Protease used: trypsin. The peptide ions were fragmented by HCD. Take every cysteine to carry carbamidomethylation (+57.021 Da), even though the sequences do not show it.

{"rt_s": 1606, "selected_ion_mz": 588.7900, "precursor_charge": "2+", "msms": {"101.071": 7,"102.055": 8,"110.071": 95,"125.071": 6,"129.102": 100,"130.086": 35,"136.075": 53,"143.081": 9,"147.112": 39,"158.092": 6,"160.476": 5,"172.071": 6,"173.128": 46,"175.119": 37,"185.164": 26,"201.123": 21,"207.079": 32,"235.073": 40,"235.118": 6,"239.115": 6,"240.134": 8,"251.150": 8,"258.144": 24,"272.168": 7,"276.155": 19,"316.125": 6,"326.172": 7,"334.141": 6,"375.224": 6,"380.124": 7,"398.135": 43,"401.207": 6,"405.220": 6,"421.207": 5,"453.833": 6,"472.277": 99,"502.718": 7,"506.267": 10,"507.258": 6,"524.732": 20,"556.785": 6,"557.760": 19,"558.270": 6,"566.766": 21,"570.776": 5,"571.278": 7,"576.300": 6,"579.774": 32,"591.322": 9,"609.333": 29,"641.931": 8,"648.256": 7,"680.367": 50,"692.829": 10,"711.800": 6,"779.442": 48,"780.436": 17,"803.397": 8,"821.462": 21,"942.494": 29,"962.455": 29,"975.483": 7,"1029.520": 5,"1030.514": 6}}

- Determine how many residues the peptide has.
  Residue count: 10.

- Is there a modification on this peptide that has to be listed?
  Yes, report oxidation on M1.

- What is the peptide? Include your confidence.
  M[+15.9949]SYVAHPVEK
Confidence: very strong
Runners-up: none in contention

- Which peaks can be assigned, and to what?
  147.112 [y1], 276.155 [y2], 375.224 [y3], 472.277 [y4], 609.333 [y5], 680.367 [y6], 779.442 [y7], 942.494 [y8], 1029.520 [y9], 235.073 [b2], 398.135 [b3], 129.102 [y1-H2O], 130.086 [y1-NH3], 258.144 [y2-H2O], 591.322 [y5-H2O], 506.267 [y9-H2O^2], 334.141 [b3-CH4SO], 380.124 [b3-H2O], 207.079 [a2], 556.785 [precursor-CH4SO^2], 579.774 [precursor-H2O^2], 235.118 [internal-HP], 326.172 [internal-PVE], 405.220 [internal-VAHP], 421.207 [internal-SYVA], 102.055 [immonium E], 110.071 [immonium H], 136.075 [immonium Y]

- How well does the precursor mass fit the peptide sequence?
  The computed m/z is 588.7895; the error is therefore +0.8 ppm.